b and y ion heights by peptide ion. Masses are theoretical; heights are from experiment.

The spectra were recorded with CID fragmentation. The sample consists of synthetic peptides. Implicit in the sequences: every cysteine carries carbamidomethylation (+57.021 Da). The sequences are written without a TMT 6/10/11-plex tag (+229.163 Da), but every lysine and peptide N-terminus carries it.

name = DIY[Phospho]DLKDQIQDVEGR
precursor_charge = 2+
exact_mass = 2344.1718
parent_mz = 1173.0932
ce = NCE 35
345.197(40) [b1],
361.183(40) [y3],
458.281(80) [b2],
460.251(310) [y4],
472.743(30) [y8^2],
530.257(50) [y9^2],
575.278(80) [y5],
701.311(110) [b3],
703.337(190) [y6],
708.886(40) [y10^2],
765.428(60) [y11^2],
816.421(839) [y7],
821.928(70) [b9^2],
822.941(30) [y12^2],
885.958(100) [b10^2],
929.422(170) [b5],
943.471(130) [b11^2],
944.480(929) [y8],
993.005(220) [b12^2],
1000.998(719) [y14^2],
1057.527(250) [b13^2],
1059.506(360) [y9],
1086.037(270) [b14^2],
1286.680(200) [b6],
1401.707(999) [b7],
1416.764(90) [y10],
1529.849(699) [y11],
1642.849(140) [b9],
1644.875(90) [y12],
1770.908(120) [b10],
1885.935(280) [b11],
1887.905(50) [y13],
1985.003(80) [b12]
//